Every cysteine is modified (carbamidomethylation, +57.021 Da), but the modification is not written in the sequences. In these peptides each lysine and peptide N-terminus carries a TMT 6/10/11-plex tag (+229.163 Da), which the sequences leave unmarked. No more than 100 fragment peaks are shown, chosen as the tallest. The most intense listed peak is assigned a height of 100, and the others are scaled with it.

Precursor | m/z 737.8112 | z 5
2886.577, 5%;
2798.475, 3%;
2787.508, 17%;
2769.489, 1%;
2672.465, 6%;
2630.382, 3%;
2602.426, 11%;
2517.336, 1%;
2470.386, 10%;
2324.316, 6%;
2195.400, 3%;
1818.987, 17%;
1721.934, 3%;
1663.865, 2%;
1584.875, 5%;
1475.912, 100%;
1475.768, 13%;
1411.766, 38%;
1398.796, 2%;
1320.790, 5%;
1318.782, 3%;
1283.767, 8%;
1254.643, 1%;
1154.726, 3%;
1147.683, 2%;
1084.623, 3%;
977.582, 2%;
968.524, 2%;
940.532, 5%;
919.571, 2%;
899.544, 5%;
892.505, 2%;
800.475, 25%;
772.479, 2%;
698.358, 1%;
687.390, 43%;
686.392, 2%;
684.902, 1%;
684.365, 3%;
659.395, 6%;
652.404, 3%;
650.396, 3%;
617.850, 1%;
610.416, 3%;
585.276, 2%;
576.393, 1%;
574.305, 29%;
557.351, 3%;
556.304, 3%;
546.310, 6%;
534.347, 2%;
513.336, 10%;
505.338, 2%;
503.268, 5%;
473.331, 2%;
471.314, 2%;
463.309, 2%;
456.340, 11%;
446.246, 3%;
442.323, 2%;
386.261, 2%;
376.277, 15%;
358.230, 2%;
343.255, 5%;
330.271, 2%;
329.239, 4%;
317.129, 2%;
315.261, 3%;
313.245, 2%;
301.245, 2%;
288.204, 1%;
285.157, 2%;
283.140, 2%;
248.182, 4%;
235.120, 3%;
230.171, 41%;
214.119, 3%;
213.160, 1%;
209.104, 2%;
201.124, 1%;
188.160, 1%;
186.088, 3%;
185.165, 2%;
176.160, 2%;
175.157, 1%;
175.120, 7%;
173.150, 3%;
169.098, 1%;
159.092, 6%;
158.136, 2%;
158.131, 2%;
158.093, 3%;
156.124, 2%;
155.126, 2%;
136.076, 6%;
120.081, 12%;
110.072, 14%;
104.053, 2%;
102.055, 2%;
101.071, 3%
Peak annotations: {"687.390": "b5", "230.171": "intact tag", "574.305": "b4", "800.475": "b6", "1818.987": "y10", "376.277": "y1", "110.072": "imm H", "120.081": "imm F", "2470.386": "y13", "513.336": "y2", "1283.767": "y6", "659.395": "a5", "2672.465": "y15", "159.092": "imm W", "546.310": "a4", "899.544": "b7", "1584.875": "y8", "503.268": "b3", "652.404": "int(FFK)", "446.246": "b2", "1084.623": "b9", "1154.726": "y5", "1721.934": "y9", "650.396": "y3", "104.053": "imm M", "772.479": "a6", "285.157": "int(VNA)", "317.129": "int(NAM)", "102.055": "imm E", "1398.796": "y7", "2769.489": "y16-NH3"}
First choice: TDGALLVNAMFFKPHWDEKFHHK (99%)
PTMs: only the fixed ones
Explained intensity: 45%
Bonds covered: 18 of 22
Protein match: Serpin H1 (SERPINH1, P50454)
Residues: 195-217
Taxon: Homo sapiens
Order not fixed by the main ion series: T1-D2, F11-K13, K19-F20

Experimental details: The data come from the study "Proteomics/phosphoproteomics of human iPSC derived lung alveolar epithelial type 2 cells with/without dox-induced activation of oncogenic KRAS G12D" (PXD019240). Source species: Homo sapiens. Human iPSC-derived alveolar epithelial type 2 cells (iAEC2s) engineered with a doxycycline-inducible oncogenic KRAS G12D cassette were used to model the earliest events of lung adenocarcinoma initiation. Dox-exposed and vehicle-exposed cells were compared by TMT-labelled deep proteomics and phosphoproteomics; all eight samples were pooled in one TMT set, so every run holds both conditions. Sample details: strain: iPSC line with NKX2-1 GFP and SFTPC tdTomato reporters; material: iPSC-derived alveolar epithelial type 2 cells; genotype: doxycycline-inducible KRAS G12D in AAVS1; extract: whole proteome; tmt mix: doxycycline vs vehicle. Peptides were generated by digestion with trypsin. Analysis was carried out on Q Exactive HF-X. Fragment peaks have been charge-reduced to 1+ wherever their charge could be determined.